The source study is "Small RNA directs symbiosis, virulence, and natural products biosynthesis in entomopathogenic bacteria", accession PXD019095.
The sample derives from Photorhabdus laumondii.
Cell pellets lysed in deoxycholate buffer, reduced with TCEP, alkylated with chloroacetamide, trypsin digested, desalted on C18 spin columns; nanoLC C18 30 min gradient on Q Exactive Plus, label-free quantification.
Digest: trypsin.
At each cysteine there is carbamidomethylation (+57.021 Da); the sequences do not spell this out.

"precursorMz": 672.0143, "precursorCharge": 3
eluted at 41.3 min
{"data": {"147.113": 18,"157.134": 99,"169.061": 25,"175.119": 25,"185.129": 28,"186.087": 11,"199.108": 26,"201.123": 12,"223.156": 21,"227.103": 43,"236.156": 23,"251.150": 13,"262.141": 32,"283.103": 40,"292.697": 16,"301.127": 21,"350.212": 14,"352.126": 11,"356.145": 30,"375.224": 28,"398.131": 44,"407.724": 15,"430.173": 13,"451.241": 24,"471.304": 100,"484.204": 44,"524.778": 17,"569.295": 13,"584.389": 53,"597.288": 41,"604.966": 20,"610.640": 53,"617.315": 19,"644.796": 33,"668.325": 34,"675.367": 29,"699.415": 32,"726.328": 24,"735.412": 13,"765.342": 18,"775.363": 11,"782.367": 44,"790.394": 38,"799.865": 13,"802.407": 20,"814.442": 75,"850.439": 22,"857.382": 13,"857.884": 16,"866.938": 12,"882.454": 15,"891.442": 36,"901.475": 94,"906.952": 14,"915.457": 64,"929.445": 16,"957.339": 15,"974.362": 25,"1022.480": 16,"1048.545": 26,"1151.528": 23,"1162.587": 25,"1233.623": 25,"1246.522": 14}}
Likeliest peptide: ALPEEQLANFSN(deam)DIPAKR
Estimated confidence: 99%
Alternatives: -
PTMs: deamidation on N12; Precursor error: +2.2 ppm; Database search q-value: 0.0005; Species: Photorhabdus laumondii; Measured neutral mass: 2013.021 Da; Residues the ladder does not order: A1-L2, P3-E4, E5-Q6, P15-K17
Explained peaks: 157.134 is a2, 175.119 is y1, 185.129 is b2, 186.087 is int AN, 199.108 is int PE-CO, 227.103 is int PE, 236.156 is y4++, 292.697 is y5++, 350.212 is y6++, 356.145 is int PEE, 407.724 is y7++, 451.241 is y8++, 471.304 is y4, 484.204 is int PEEQ, 524.778 is y9++, 584.389 is y5, 597.288 is int PEEQL, 610.640 is y16+++, 617.315 is y11++, 668.325 is b6, 699.415 is y6, 802.407 is y14++, 814.442 is y7, 901.475 is y8, 915.457 is y16++, 1048.545 is y9, 1162.587 is y10, 1233.623 is y11